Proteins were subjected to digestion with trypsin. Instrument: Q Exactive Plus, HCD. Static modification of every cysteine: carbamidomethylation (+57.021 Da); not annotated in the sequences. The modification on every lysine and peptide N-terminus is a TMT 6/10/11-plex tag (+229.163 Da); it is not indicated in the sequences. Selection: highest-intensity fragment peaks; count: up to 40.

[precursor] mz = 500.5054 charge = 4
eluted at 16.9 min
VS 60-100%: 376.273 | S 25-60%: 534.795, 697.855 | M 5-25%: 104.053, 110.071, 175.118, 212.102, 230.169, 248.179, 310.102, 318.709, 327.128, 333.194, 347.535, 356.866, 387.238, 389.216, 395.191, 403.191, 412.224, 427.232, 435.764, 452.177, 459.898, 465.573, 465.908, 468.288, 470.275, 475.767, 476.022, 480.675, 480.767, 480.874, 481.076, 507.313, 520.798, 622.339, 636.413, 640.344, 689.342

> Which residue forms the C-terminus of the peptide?
Lysine [K].

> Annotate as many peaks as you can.
y1 +K 376.273
y2 +M 507.313
y3 +D 622.339
b3 +LHR 636.413
b3²⁺ 318.709
b4²⁺ +H 387.238
b5²⁺ +P 435.764
b6-H3PO4²⁺ 470.275
b7-H3PO4²⁺ 534.795
b9-H3PO4²⁺ 640.344
b10-H3PO4²⁺ 697.855
int PN 212.102
int PND 327.128
M immonium 104.053
H immonium 110.071
tag ion 230.169

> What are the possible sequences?
LHRHPS[Phospho]EPNDMK
Estimated confidence: secure

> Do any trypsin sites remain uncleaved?
Total missed: 1 (after R3).

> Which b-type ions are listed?
b3, b4 and b5.

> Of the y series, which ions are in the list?
y1, y2 and y3.